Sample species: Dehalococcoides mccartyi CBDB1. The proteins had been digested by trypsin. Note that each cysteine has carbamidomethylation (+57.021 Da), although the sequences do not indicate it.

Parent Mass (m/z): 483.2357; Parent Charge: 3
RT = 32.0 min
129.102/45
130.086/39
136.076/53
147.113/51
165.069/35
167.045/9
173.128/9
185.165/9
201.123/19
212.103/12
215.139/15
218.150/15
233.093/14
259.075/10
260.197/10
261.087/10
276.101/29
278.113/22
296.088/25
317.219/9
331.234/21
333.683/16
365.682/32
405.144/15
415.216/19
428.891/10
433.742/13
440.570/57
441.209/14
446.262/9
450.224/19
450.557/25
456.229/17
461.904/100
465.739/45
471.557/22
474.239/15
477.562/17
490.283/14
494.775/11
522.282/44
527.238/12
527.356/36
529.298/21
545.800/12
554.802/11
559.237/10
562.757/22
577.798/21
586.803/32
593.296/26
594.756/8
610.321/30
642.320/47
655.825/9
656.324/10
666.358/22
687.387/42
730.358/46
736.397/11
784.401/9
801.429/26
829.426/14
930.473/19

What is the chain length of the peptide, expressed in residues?
Residues: 12.

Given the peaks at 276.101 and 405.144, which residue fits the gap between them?
They sit 129.043 apart, and that matches glutamate (E) (residue mass 129.043).

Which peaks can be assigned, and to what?
y1 at 147.113, y2 at 260.197, y3 at 331.234, y4 at 446.262, y5 at 593.296, y6 at 730.358, y6(2+) at 365.682, y7 at 829.426, y7(2+) at 415.216, y8 at 930.473, y8(2+) at 465.739, y9(2+) at 522.282, y10(2+) at 586.803, b2 at 276.101, b3 at 405.144, b9(2+) at 559.237, b10(2+) at 594.756, y1-H2O at 129.102, y1-NH3 at 130.086, y5-CH4SO at 529.298, y6-CH4SO at 666.358, y6-CH4SO(2+) at 333.683, y8-CH4SO(2+) at 433.742, y9-CH4SO(2+) at 490.283, y10-CH4SO(2+) at 554.802, y10-H2O(2+) at 577.798, y11-NH3(2+) at 642.320, b2-CH4SO at 212.103, b2-NH3 at 259.075, precursor-CH4SO(3+) at 461.904, precursor-NH3(3+) at 477.562

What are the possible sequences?
M(ox)QEITVHM(ox)DALK
Probability: 0.99
Other candidates: -

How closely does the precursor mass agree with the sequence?
Theoretical m/z = 483.2355, thus error = +0.4 ppm.